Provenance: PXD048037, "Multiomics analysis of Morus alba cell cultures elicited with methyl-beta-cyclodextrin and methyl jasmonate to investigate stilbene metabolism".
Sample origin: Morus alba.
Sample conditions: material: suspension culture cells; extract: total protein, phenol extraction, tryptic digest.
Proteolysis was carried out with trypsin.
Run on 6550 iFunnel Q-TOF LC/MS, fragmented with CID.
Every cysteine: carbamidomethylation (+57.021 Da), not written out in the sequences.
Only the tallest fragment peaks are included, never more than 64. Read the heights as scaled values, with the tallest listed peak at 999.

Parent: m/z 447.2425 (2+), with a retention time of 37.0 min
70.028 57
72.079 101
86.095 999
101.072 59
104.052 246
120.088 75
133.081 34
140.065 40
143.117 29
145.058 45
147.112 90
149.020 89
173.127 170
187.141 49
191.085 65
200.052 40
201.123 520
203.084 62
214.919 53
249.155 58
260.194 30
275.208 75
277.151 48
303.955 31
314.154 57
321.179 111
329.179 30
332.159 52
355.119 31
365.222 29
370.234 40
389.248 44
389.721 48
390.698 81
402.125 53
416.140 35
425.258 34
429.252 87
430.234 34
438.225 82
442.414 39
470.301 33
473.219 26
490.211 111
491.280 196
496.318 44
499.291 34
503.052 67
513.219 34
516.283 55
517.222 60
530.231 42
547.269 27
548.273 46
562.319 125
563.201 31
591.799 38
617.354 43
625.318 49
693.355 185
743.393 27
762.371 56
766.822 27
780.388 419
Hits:
1) ISMAGLSSK (near certain, 99%)
PTMs: none
Elemental formula: C37H68N10O13S
Share of listed intensity explained: 59%
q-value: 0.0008
Interpreted peaks: 86.10 is imm. L/I, 104.05 is imm. M, 147.11 is y1, 173.13 is a2, 201.12 is b2, 203.08 is internal MA, 314.15 is b3-H2O, 321.18 is y3, 329.18 is internal AGLS, 332.16 is b3, 390.70 is y8²⁺, 491.28 is y5, 562.32 is y6, 693.36 is y7, 762.37 is y8-H2O, 780.39 is y8